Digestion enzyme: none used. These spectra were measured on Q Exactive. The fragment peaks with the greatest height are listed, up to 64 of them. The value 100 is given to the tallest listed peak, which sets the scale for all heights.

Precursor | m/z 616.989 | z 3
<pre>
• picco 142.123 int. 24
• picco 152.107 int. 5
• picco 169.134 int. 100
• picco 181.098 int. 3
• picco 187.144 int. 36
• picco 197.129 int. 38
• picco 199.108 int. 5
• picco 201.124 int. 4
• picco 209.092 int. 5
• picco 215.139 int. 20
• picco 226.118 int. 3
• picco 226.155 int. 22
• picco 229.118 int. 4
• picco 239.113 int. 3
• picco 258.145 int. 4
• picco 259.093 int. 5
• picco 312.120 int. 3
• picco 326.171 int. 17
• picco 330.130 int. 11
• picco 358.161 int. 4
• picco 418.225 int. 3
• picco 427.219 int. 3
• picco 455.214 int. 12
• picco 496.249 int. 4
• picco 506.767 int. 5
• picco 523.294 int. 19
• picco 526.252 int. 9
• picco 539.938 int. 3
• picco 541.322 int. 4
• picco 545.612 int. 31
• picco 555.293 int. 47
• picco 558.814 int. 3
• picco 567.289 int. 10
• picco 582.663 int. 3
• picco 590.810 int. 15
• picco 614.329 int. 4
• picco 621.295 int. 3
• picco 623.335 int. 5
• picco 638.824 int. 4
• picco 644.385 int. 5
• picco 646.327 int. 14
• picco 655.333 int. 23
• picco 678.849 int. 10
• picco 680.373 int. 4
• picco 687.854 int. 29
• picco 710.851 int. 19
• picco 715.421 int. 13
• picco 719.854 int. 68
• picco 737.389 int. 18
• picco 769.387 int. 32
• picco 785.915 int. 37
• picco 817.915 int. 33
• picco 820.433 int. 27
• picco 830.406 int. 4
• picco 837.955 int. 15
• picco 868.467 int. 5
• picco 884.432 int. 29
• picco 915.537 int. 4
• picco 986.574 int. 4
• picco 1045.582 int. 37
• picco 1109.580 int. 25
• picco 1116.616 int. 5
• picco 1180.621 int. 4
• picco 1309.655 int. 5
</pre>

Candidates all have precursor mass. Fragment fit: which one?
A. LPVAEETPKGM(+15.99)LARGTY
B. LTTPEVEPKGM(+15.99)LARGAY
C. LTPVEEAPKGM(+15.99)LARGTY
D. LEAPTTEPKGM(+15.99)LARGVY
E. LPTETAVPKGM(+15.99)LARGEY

C. For the b and y ions, the match counts are 7 for A, 2 for B, 15 for C, 0 for D and 1 for E.

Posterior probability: 99%
Peak annotations: y4 = 496.25 | y5 = 567.29 | y6 = 680.37 | y8 = 884.43 | y9^2+ = 506.77 | y10 = 1109.58 | y10^2+ = 555.29 | y11 = 1180.62 | y11^2+ = 590.81 | y12 = 1309.66 | y12^2+ = 655.33 | y13^2+ = 719.85 | y14^2+ = 769.39 | y15^2+ = 817.92 | y15^3+ = 545.61 | b2 = 215.14 | y8-64 = 820.43 | y10-64 = 1045.58 | y10-64^2+ = 523.29 | y11-64 = 1116.62 | y11-64^2+ = 558.81 | y12-64^2+ = 623.34 | y12-18^2+ = 646.33 | y13-64^2+ = 687.85 | y13-18^2+ = 710.85 | y14-64^2+ = 737.39 | y15-64^2+ = 785.92 | b2-18 = 197.13 | a2 = 187.14 | internal TP-18 = 181.10 | internal TP = 199.11 | internal VE-28 = 201.12 | internal PK = 226.16 | internal VE = 229.12 | internal EE = 259.09 | internal EEA-18 = 312.12 | internal PVE = 326.17 | internal EEA = 330.13 | internal VEE = 358.16 | internal TPVE = 427.22 | internal PVEE = 455.21 | internal PVEEA = 526.25 | internal PKGM(+15.99)LA = 614.33